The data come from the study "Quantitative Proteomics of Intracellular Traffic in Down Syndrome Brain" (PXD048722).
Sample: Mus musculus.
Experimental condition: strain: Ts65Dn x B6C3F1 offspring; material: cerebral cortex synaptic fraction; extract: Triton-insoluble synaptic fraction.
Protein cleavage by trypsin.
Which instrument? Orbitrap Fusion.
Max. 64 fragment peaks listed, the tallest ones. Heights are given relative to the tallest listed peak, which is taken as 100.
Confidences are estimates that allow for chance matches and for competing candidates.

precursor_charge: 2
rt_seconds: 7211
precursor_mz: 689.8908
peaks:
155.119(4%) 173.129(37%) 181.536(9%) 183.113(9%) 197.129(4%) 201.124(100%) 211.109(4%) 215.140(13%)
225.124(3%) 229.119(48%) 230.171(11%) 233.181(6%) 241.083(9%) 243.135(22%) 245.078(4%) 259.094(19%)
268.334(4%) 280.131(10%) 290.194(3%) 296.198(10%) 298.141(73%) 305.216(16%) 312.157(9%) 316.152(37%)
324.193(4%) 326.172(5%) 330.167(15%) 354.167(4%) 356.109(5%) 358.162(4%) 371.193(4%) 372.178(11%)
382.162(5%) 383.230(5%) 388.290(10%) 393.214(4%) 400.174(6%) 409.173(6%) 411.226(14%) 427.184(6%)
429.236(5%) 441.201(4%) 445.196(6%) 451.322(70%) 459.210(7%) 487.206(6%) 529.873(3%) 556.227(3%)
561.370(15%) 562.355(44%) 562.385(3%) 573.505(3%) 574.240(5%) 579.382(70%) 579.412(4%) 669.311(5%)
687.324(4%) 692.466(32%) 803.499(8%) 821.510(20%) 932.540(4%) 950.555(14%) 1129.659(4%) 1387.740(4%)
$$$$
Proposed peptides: {"DLSLEEIQK(tmtpro)": 0.99}
Mods: a TMTpro tag on K9
Calculated mass: 1377.7676 Da
Error: -0.4 ppm
Intensity explained: 77%
Precursor neutral mass: 1377.767 Da
Order taken from the database: D1-L2
Fragment matches:
201.124: a(2)
211.109: b(2)-H2O
215.140: internal LE-CO
225.124: internal LE-H2O
229.119: b(2)
241.083: internal EE-H2O
243.135: internal LE
259.094: internal EE
298.141: b(3)-H2O
305.216: cleaved tag
312.157: internal SLE-H2O
316.152: b(3)
330.167: internal SLE
354.167: internal LEE-H2O
371.193: internal EIQ
372.178: internal LEE
411.226: b(4)-H2O
429.236: b(4)
451.322: y(1)
459.210: internal SLEE
561.370: y(2)-H2O
562.355: y(2)-NH3
579.382: y(2)
669.311: b(6)-H2O
687.324: b(6)
692.466: y(3)
803.499: y(4)-H2O
821.510: y(4)
932.540: y(5)-H2O
950.555: y(5)